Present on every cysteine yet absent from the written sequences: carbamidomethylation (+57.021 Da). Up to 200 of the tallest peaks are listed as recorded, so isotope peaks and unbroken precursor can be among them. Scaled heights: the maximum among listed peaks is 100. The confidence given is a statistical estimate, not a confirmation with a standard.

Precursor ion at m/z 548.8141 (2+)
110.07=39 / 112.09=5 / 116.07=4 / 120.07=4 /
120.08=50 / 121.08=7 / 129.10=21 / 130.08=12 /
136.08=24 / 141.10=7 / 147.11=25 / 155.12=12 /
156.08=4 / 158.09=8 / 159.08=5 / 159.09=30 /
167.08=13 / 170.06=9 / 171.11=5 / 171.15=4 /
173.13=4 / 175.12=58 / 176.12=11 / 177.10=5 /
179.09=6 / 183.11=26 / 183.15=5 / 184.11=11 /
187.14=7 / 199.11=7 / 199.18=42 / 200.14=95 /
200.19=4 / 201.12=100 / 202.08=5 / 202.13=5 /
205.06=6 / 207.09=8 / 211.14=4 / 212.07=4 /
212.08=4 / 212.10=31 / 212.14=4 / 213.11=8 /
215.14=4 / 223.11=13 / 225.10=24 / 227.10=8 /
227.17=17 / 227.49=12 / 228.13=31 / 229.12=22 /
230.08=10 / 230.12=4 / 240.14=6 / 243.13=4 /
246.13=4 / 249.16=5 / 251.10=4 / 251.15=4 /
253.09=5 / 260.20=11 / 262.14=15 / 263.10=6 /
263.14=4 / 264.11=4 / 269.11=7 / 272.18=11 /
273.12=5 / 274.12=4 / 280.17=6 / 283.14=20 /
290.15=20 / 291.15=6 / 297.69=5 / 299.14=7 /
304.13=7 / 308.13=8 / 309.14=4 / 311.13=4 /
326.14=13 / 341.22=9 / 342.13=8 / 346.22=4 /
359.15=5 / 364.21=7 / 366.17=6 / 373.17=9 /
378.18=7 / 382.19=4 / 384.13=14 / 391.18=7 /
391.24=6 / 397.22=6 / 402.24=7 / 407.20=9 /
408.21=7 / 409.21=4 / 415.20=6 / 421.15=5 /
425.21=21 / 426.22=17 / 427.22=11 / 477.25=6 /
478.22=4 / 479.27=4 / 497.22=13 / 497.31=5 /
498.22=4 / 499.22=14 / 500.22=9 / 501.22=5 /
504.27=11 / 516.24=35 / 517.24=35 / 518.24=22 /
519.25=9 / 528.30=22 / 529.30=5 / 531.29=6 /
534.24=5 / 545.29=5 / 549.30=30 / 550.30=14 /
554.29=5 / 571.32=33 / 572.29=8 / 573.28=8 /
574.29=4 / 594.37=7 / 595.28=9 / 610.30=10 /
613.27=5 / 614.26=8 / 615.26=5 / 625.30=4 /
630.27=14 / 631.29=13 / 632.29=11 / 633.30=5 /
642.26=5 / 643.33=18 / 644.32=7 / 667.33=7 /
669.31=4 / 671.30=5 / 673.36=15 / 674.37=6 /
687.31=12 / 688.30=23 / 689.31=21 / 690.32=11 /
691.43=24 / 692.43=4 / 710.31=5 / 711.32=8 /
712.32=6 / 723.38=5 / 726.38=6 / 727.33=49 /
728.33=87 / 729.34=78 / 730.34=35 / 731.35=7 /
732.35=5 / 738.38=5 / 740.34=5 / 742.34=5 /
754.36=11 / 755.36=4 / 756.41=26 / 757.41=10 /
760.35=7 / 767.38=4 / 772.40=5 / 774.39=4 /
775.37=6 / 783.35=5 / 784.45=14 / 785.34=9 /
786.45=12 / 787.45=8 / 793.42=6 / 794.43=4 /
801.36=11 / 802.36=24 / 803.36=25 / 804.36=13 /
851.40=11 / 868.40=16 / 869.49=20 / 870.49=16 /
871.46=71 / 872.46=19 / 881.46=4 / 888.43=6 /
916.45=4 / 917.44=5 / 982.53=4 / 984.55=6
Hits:
1. NLLLN(deam)HMIK (90%)
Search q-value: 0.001
Protein: Transforming growth factor-beta-induced protein ig-h3 (TGFBI, P55906)
Location: 433-441
Residues the ladder does not order: N1-L2
Assignments: 110.07 = H immonium, 129.10 = y1-H2O, 130.08 = y1-NH3, 147.11 = y1, 200.14 = a2, 228.13 = b2, 260.20 = y2, 341.22 = b3, 391.24 = y3, 528.30 = y4, 643.33 = y5, 756.41 = y6, 757.41 = y6 isotope, 869.49 = y7, 870.49 = y7 isotope

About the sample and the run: The analysed material came from Bos taurus. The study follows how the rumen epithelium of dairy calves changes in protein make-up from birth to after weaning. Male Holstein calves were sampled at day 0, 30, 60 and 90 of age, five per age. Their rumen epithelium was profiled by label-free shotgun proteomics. Conditions of this sample: strain: Holstein; material: rumen epithelium. Protein cleavage by trypsin. Instrument: Q Exactive HF, HCD.